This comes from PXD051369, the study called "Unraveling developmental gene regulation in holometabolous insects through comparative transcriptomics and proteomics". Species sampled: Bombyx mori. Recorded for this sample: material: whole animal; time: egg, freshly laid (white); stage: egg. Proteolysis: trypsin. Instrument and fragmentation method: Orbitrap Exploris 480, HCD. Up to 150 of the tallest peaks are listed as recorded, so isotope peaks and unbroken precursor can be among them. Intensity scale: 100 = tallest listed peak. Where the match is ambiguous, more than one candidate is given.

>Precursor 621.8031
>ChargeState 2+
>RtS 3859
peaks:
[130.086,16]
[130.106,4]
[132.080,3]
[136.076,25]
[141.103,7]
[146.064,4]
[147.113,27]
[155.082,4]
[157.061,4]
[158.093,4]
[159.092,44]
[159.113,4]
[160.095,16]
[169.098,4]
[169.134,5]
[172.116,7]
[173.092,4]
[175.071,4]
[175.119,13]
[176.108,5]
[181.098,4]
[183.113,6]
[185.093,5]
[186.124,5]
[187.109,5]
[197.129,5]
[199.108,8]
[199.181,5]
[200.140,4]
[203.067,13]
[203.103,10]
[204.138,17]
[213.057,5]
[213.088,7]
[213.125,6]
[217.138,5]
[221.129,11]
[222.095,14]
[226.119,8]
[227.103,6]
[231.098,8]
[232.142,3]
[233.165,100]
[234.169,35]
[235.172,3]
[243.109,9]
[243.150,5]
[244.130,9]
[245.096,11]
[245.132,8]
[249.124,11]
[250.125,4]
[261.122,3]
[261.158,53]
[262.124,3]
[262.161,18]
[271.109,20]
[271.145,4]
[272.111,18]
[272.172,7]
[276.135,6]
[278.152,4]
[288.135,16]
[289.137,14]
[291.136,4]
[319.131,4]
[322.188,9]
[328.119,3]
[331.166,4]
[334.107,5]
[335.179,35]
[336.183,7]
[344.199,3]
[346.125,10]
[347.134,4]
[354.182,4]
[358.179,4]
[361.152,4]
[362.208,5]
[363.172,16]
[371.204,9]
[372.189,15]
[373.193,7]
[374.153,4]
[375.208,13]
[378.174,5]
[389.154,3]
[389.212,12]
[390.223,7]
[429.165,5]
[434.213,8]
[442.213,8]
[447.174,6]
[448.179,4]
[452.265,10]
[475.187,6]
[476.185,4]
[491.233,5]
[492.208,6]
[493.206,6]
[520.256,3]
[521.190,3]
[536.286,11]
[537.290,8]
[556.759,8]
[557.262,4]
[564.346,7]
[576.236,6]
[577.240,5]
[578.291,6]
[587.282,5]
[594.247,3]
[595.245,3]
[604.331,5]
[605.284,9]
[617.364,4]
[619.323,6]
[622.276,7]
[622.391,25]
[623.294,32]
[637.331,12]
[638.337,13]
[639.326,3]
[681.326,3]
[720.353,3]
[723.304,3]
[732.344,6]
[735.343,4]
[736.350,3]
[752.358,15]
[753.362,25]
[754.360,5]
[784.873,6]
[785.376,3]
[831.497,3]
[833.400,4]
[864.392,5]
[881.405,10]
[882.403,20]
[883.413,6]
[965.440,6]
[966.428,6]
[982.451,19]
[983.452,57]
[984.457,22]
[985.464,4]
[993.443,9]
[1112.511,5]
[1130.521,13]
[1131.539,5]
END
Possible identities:
1. LFTEDTFQNK (very high, 99%)
Modifications: none | Chemical formula: C56H83N13O19 | Explained intensity: 29% | Backbone bonds with an ion: 8 of 9 | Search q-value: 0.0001 | Protein match: Aspartate aminotransferase (A0A8R1WID8) | Taxon: Bombyx mori
Peak annotations: 130.086 y1-NH3 | 147.113 y1 | 233.165 a2 | 234.169 a2 13C | 235.172 a2 13C2 | 243.150 b2-H2O | 244.130 y2-NH3 | 261.158 b2 | 262.161 b2 13C | 344.199 b3-H2O | 346.125 internal TED | 362.208 b3 | 371.204 y3-H2O | 372.189 y3-NH3 | 373.193 y3-NH3 13C | 389.212 y3 | 447.174 internal TEDT | 492.208 internal DTFQ | 536.286 y4 | 537.290 y4 13C | 619.323 y5-H2O | 637.331 y5 | 752.358 y6 | 881.405 y7 | 982.451 b8